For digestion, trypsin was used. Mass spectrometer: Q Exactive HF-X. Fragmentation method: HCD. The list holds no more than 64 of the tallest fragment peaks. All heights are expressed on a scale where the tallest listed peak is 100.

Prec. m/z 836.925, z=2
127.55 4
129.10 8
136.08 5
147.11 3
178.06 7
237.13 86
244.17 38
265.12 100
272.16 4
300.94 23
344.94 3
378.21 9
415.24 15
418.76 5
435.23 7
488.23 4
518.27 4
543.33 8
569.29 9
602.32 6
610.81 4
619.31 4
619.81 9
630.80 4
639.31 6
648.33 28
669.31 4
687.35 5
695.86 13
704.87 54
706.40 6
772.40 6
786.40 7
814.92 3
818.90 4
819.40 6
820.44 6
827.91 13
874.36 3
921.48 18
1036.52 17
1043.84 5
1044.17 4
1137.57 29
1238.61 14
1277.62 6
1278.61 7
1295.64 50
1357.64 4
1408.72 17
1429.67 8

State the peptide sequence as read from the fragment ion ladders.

Neutral precursor mass: 1671.835 Da, from m/z 836.925 at charge 2+.

y series from the C-terminal end, starting value H2O + H+ (19.018):
y1 147.11: +128.09 = K
y2 244.17: +97.06 = P
y4 415.24: +171.07 = tentatively G + N, order unknown
y5 543.33: +128.09 = K
y6 706.40: +163.07 = Y
y7 820.44: +114.04 = N
y8 921.48: +101.04 = T
y9 1036.52: +115.04 = D
y10 1137.57: +101.05 = T
y11 1238.61: +101.04 = T
y12 1295.64: +57.03 = G
y13 1408.72: +113.08 = L/I
Remainder from the last y ion to MH+: 264.12 = tentatively T + Y, order unknown

b series, read from the N-terminus, beginning at a proton (1.007):
b2 265.12: +264.11 = tentatively T + Y, order unknown
b3 378.21: +113.09 = L/I
b4 435.23: +57.02 = G
b? 1429.67: +994.44 = an unresolved gap
The gap from the last b ion to the whole peptide (MH+, less water) is 225.16, which corresponds to tentatively K + P, order unknown

That gives [gap 264.11]LGTTDTNYK[gap 171.07]PK; these steps do not settle the rest. Mass does not tell L from I, so L stands for either.

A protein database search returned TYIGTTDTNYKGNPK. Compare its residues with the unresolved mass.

264.11 Da is TY, whose residues add up to 264.111.
171.07 Da is GN, whose residues add up to 171.064.
Calculated mass 1671.810 Da; observed 1671.835 Da.

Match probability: 99%
Annotation: 265.12 is b2 | 237.13 is a2 | 704.87 is y13(2+) | 1295.64 is y12 | 244.17 is y2 | 1137.57 is y10 | 648.33 is y12(2+) | 921.48 is y8 | 1408.72 is y13 | 1036.52 is y9 | 415.24 is y4 | 1238.61 is y11 | 827.91 is p-H2O(2+) | 695.86 is y13-H2O(2+) | 378.21 is b3 | 569.29 is y10(2+) | 619.81 is y11(2+) | 543.33 is y5 | 1429.67 is b13 | 129.10 is y1-H2O | 435.23 is b4 | 1278.61 is y12-NH3 | 786.40 is y14(2+) | 639.31 is y12-H2O(2+) | 706.40 is y6 | 820.44 is y7 | 1277.62 is y12-H2O | 136.08 is Y immonium | 518.27 is b5-H2O | 619.31 is b6-H2O | 610.81 is y11-H2O(2+) | 272.16 is internal-IGT | 147.11 is y1